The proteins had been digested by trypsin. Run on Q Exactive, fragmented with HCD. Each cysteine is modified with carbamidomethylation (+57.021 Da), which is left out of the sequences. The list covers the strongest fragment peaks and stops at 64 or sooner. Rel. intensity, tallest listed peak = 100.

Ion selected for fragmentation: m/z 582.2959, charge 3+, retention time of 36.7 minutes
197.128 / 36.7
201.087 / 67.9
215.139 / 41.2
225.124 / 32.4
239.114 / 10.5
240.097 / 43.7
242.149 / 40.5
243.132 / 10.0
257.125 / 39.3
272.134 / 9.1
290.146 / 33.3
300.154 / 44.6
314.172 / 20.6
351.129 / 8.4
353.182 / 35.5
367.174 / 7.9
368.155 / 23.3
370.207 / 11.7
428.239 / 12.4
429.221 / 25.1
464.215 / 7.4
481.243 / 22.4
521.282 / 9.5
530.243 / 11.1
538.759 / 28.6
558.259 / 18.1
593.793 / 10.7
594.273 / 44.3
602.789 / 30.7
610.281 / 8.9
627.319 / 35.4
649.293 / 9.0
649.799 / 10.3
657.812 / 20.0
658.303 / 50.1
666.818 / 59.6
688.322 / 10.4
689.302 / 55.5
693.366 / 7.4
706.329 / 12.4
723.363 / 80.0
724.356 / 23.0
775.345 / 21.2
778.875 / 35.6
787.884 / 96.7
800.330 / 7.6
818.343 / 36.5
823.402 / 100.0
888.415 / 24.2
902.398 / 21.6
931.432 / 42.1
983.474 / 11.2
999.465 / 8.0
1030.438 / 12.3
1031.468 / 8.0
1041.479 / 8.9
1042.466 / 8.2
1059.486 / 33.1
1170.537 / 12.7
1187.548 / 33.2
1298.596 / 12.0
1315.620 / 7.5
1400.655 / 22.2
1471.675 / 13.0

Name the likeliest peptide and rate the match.
VAELQQQLEMERDR
Probability correct: 99%

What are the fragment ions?
AE internal (201.087), EL-CO internal (215.139), EL-H2O internal (225.124), LQ internal (242.149), EL internal (243.132), QQ internal (257.125), y2-H2O (272.134), y2 (290.146), b3 (300.154), AEL internal (314.172), LQQ internal (370.207), y3-H2O (428.239), y3-NH3 (429.221), y8-NH3++ (530.243), y8++ (538.759), y4-NH3 (558.259), y9-NH3++ (594.273), y9++ (602.789), y10-H2O++ (657.812), y10-NH3++ (658.303), y10++ (666.818), y5-H2O (688.322), y5-NH3 (689.302), y5 (706.329), y11++ (723.363), y12-H2O++ (778.875), y12++ (787.884), y6-NH3 (818.343), y13++ (823.402), y7-NH3 (931.432), y8-NH3 (1059.486), y9-NH3 (1187.548)

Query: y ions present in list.
y2, y5, y8, y9, y10, y11, y12 and y13.

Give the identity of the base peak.
The m/z 823.402 peak is y13++, meaning the last 13 residues (AELQQQLEMERDR), charge 2+.

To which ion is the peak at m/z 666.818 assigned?
The signal at m/z 666.818 corresponds to y10++, namely the last 10 residues (QQQLEMERDR), charge 2+.

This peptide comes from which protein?
Uncharacterized protein (LMXM_31_2220, E9B303), residues 536 to 549.